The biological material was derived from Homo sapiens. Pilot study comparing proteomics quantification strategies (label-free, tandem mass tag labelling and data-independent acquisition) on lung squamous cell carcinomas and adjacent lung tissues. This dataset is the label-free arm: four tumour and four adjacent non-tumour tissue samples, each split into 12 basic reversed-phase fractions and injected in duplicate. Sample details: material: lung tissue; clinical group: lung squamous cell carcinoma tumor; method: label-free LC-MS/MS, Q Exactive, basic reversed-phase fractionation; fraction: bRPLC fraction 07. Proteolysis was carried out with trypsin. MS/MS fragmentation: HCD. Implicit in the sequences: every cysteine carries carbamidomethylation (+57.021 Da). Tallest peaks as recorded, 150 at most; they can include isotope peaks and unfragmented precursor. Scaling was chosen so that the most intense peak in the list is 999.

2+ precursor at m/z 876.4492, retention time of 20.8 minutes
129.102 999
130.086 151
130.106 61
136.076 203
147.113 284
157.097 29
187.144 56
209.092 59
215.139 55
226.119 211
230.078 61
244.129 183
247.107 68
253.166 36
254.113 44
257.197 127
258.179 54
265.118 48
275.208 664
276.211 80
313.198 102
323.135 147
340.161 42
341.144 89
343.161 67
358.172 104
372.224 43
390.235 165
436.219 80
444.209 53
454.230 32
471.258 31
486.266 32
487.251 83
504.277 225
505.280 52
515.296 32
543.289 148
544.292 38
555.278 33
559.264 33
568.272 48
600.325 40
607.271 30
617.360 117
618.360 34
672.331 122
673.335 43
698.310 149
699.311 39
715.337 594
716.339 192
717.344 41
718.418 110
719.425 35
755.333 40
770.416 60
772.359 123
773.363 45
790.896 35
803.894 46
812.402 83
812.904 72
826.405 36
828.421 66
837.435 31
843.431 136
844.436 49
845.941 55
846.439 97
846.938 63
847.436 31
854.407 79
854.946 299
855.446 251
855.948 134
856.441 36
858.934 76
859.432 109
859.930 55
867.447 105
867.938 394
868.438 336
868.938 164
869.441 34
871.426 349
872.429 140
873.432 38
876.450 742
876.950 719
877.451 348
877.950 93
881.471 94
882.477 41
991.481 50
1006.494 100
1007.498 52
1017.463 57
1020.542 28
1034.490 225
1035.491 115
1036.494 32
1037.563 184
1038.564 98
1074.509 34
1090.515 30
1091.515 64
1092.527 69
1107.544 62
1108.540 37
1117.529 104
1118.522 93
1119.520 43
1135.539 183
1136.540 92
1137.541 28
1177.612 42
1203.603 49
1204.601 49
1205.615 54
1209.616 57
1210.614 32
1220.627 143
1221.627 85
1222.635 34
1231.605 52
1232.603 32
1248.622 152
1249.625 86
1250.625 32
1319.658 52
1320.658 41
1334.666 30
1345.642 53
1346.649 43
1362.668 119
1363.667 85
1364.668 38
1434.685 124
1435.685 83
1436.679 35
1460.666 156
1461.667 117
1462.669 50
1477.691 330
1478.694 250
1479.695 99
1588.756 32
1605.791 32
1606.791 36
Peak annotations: 129.102 = a1+; 130.086 = y1-NH3+; 130.106 = a1+ isotope; 136.076 = imm. Y; 147.113 = y1+; 157.097 = b1+; 187.144 = int. TL-CO; 215.139 = int. TL; 230.078 = int. ND; 244.129 = int. DK; 247.107 = int. YT-H2O; 257.197 = y2-H2O+; 258.179 = y2-NH3+; 265.118 = int. YT; 275.208 = y2+; 276.211 = y2+ isotope; 313.198 = b2+; 343.161 = int. LND; 358.172 = int. NDK; 372.224 = y3-H2O+; 390.235 = y3+; 436.219 = b8++; 444.209 = int. TLND; 471.258 = int. LNDK; 486.266 = y4-H2O+; 487.251 = y4-NH3+; 504.277 = y4+; 505.280 = y4+ isotope; 515.296 = a4+; 543.289 = b4+; 544.292 = b4+ isotope; 559.264 = b10-H2O++; 568.272 = b10++; 617.360 = y5+; 618.360 = y5+ isotope; 698.310 = b6-NH3+; 699.311 = b6-NH3+ isotope; 715.337 = b6+; 716.339 = b6+ isotope; 717.344 = b6+ 2nd isotope; 755.333 = b7-NH3+; 772.359 = b7+; 773.363 = b7+ isotope; 843.431 = a8+; 844.436 = a8+ isotope; 854.407 = b8-NH3+; 867.447 = p-H2O++; 867.938 = p-NH3++; 868.438 = p-NH3++ isotope; 868.938 = p-NH3++ 2nd isotope; 869.441 = p-NH3++ 3rd isotope; 871.426 = b8+; 872.429 = b8+ isotope; 873.432 = b8+ 2nd isotope; 876.450 = p++; 876.950 = p++ isotope; 877.451 = p++ 2nd isotope; 877.950 = p++ 3rd isotope; 881.471 = y7+; 882.477 = y7+ isotope; 1006.494 = a9+; 1007.498 = a9+ isotope; 1017.463 = b9-NH3+; 1020.542 = y9-NH3+; 1034.490 = b9+; 1035.491 = b9+ isotope; 1036.494 = b9+ 2nd isotope; 1037.563 = y9+; 1038.564 = y9+ isotope; 1107.544 = a10+; 1108.540 = a10+ isotope; 1117.529 = b10-H2O+; 1135.539 = b10+; 1136.540 = b10+ isotope; 1137.541 = b10+ 2nd isotope; 1209.616 = y11+; 1210.614 = y11+ isotope; 1220.627 = a11+; 1221.627 = a11+ isotope; 1222.635 = a11+ 2nd isotope; 1231.605 = b11-NH3+; 1232.603 = b11-NH3+ isotope; 1248.622 = b11+; 1249.625 = b11+ isotope; 1250.625 = b11+ 2nd isotope; 1334.666 = a12+; 1345.642 = b12-NH3+; 1346.649 = b12-NH3+ isotope; 1362.668 = b12+; 1363.667 = b12+ isotope; 1364.668 = b12+ 2nd isotope; 1460.666 = b13-NH3+; 1461.667 = b13-NH3+ isotope; 1462.669 = b13-NH3+ 2nd isotope; 1477.691 = b13+; 1478.694 = b13+ isotope; 1479.695 = b13+ 2nd isotope; 1588.756 = b14-NH3+; 1605.791 = b14+; 1606.791 = b14+ isotope
Plausible peptides:
1. [+43.0058]-LRTEGDGVYTLNDKK, 0.99
Elemental formula: C74H122N22O27; Theoretical neutral mass: 1750.8850 Da; Error: -0.6 ppm; Backbone bonds with an ion: 12 of 14